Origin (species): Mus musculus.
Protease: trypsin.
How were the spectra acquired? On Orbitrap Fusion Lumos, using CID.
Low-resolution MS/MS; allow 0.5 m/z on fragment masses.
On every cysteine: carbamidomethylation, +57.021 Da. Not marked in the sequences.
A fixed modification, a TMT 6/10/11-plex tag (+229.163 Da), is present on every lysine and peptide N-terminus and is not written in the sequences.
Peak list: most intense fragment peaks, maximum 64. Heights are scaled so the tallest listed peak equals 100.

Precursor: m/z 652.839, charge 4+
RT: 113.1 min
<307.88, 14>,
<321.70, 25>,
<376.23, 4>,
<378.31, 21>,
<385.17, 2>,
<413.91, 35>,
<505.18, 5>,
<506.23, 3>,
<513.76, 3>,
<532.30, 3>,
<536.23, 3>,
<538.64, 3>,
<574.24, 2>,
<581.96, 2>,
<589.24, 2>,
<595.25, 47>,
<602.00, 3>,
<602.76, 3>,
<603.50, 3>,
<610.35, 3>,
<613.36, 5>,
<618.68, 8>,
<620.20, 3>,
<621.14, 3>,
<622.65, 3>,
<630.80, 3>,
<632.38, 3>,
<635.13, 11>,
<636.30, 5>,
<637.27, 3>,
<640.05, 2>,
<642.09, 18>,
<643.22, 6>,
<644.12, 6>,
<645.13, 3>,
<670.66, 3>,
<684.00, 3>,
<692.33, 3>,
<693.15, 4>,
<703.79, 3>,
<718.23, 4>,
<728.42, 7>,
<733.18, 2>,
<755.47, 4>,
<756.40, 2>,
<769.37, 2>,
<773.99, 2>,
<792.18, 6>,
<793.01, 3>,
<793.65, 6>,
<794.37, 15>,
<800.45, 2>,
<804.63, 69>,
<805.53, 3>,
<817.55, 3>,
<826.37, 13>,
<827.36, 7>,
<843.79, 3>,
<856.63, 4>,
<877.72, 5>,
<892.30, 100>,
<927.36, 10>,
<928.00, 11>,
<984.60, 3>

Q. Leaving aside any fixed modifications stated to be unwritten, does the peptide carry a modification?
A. No, none to report.

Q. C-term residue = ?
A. Arginine (R)

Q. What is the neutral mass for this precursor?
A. 2607.327 Da, obtained as 4 × (m/z − 1.00728).

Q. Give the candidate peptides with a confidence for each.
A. QFHLAPVMDDAEVAHWFLPR (0.99)

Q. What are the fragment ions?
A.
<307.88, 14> ?,
<321.70, 25> b3²⁺,
<376.23, 4> ?,
<378.31, 21> b4²⁺,
<385.17, 2> y3,
<413.91, 35> b5²⁺,
<505.18, 5> b2,
<506.23, 3> ?,
<513.76, 3> ?,
<532.30, 3> y4,
<536.23, 3> ?,
<538.64, 3> ?,
<574.24, 2> ?,
<581.96, 2> ?,
<589.24, 2> ?,
<595.25, 47> y15³⁺,
<602.00, 3> ?,
<602.76, 3> ?,
<603.50, 3> ?,
<610.35, 3> ?,
<613.36, 5> ?,
<618.68, 8> y16³⁺,
<620.20, 3> ?,
<621.14, 3> ?,
<622.65, 3> ?,
<630.80, 3> ?,
<632.38, 3> ?,
<635.13, 11> b9²⁺,
<636.30, 5> ?,
<637.27, 3> ?,
<640.05, 2> ?,
<642.09, 18> b3,
<643.22, 6> b3 iso1,
<644.12, 6> ?,
<645.13, 3> ?,
<670.66, 3> ?,
<684.00, 3> ?,
<692.33, 3> ?,
<693.15, 4> ?,
<703.79, 3> ?,
<718.23, 4> y5,
<728.42, 7> ?,
<733.18, 2> ?,
<755.47, 4> b4,
<756.40, 2> b4 iso1,
<769.37, 2> ?,
<773.99, 2> ?,
<792.18, 6> ?,
<793.01, 3> ?,
<793.65, 6> ?,
<794.37, 15> y13²⁺,
<800.45, 2> ?,
<804.63, 69> ?,
<805.53, 3> ?,
<817.55, 3> ?,
<826.37, 13> b5,
<827.36, 7> b5 iso1,
<843.79, 3> ?,
<856.63, 4> ?,
<877.72, 5> ?,
<892.30, 100> y15²⁺,
<927.36, 10> y16²⁺,
<928.00, 11> ?,
<984.60, 3> ?

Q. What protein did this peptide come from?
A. Glycylpeptide N-tetradecanoyltransferase 2 (Nmt2, O70311), residues 392 to 411.